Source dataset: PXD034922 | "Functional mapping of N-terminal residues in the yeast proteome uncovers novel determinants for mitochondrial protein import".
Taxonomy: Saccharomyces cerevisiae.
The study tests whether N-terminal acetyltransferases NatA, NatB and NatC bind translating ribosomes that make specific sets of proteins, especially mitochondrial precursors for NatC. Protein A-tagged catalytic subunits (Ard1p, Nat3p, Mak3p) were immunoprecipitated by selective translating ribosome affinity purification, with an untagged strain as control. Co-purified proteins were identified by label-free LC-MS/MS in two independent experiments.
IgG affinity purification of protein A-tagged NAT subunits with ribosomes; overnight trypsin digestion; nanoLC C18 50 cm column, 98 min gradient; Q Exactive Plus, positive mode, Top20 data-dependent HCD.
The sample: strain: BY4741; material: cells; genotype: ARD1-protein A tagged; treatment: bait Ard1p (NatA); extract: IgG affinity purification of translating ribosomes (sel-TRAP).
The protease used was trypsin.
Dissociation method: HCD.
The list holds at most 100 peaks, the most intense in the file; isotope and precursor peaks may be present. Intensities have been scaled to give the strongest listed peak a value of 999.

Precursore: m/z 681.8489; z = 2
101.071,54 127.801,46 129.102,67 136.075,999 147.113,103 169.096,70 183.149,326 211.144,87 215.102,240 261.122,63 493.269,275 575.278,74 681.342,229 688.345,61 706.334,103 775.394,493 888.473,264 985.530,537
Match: VDYPISLNDAQK
Conf.: 99%
PTMs: none; Formula: C60H95N15O21; Mass error: +0.4 ppm; Protein match: Protein SIS1 (SIS1, P25294); Residues: 334-345; Neutral mass: 1361.683 Da; Order taken from the database: V1-D2, S6-L7, N8-Q11
Matched peaks:
ion	m/z
y1	147.113
y5	575.278
y7	775.394
y8	888.473
y9	985.530
y9 2+	493.269
b2	215.102
y1-H2O	129.102
internal PI-CO	183.149
internal PI	211.144
internal YP	261.122
Q immonium	101.071
Y immonium	136.075